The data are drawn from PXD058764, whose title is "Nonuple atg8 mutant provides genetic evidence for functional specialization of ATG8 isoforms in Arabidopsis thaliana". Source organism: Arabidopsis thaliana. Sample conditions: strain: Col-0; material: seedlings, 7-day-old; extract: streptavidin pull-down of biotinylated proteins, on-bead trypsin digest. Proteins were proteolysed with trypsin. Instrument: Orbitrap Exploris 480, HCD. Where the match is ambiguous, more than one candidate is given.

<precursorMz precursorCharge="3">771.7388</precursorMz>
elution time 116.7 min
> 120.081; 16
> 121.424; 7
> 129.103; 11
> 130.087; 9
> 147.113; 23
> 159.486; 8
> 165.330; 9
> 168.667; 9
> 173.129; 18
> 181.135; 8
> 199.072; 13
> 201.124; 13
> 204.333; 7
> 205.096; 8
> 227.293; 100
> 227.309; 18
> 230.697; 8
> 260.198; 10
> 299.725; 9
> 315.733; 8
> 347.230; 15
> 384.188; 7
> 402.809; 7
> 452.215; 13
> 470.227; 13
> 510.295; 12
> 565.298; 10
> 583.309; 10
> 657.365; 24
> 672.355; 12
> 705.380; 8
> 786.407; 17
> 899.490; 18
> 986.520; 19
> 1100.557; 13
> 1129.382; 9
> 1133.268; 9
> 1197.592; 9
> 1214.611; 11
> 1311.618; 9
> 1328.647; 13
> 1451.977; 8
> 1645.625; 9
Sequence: ESLGTLALSLNNNSLEFYSLK
Assignment confidence: high
Mods: none
Molecular formula: C103H165N25O35
Precursor mass error: +2.0 ppm
Bond coverage: 12 of 20
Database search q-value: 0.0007
Neutral mass: 2312.195 Da
Residues the ladder does not order: E1-A7, L8-L10
Annotation:
> 120.081; 16 immonium F
> 121.424; 7 ?
> 129.103; 11 y1-H2O+
> 130.087; 9 y1-NH3+
> 147.113; 23 y1+
> 159.486; 8 ?
> 165.330; 9 ?
> 168.667; 9 ?
> 173.129; 18 int SL-CO
> 181.135; 8 ?
> 199.072; 13 b2-H2O+
> 201.124; 13 int SL
> 204.333; 7 ?
> 205.096; 8 ?
> 227.293; 100 ?
> 227.309; 18 ?
> 230.697; 8 ?
> 260.198; 10 y2+
> 299.725; 9 ?
> 315.733; 8 ?
> 347.230; 15 y3+
> 384.188; 7 ?
> 402.809; 7 ?
> 452.215; 13 ?
> 470.227; 13 b5-H2O+
> 510.295; 12 y4+
> 565.298; 10 ?
> 583.309; 10 b6-H2O+
> 657.365; 24 y5+
> 672.355; 12 b7+
> 705.380; 8 ?
> 786.407; 17 y6+
> 899.490; 18 y7+
> 986.520; 19 y8+
> 1100.557; 13 y9+
> 1129.382; 9 ?
> 1133.268; 9 ?
> 1197.592; 9 y10-NH3+
> 1214.611; 11 y10+
> 1311.618; 9 y11-NH3+
> 1328.647; 13 y11+
> 1451.977; 8 ?
> 1645.625; 9 ?